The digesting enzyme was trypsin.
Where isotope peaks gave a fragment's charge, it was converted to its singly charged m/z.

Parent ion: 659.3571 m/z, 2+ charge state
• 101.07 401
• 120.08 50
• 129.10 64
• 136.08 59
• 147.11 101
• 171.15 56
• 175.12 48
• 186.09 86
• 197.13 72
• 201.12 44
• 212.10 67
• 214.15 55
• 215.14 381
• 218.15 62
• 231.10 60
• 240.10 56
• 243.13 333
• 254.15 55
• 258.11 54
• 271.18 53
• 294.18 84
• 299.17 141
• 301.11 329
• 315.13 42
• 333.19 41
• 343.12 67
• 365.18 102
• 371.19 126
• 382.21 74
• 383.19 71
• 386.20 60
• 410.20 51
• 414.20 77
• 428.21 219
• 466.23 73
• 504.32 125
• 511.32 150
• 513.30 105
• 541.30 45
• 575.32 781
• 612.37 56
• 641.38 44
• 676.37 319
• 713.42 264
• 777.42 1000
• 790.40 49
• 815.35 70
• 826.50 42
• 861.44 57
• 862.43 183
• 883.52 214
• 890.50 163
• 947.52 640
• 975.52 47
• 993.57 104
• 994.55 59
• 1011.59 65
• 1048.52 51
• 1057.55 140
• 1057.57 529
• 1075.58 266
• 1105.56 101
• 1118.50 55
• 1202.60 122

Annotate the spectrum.
147.11 (y1+), 218.15 (y2+), 365.18 (y3+), 575.32 (y5+), 676.37 (y6+), 777.42 (y7+), 890.50 (y8+), 947.52 (y9+), 1075.58 (y10+), 243.13 (b2+), 371.19 (b3+), 428.21 (b4+), 541.30 (b5+), 129.10 (y1-H2O+), 201.12 (y2-NH3+), 511.32 (y5-CH4SO+), 612.37 (y6-CH4SO+), 713.42 (y7-CH4SO+), 826.50 (y8-CH4SO+), 883.52 (y9-CH4SO+), 1011.59 (y10-CH4SO+), 1057.57 (y10-H2O+), 410.20 (b4-H2O+), 215.14 (a2+), 513.30 (a5+), 186.09 (internal QG), 240.10 (internal EQ-H2O), 258.11 (internal EQ), 299.17 (internal QGI), 315.13 (internal EQG), 101.07 (immonium Q)

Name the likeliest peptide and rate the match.
LEQGITTPLM[Oxidation]AK
Probability: 0.99
Alternative assignments: none found

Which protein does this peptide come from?
DNA-damage-repair/toleration protein DRT111, chloroplastic (LOC104245365, A0A1U7YBD3, Nicotiana sylvestris), residues 234 to 245; number of other genes with the same peptide: 1.

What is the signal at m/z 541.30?
m/z 541.30 = b5+; the first 5 residues (LEQGI), charge 1+.

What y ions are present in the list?
y1, y2, y3, y5, y6, y7, y8, y9 and y10.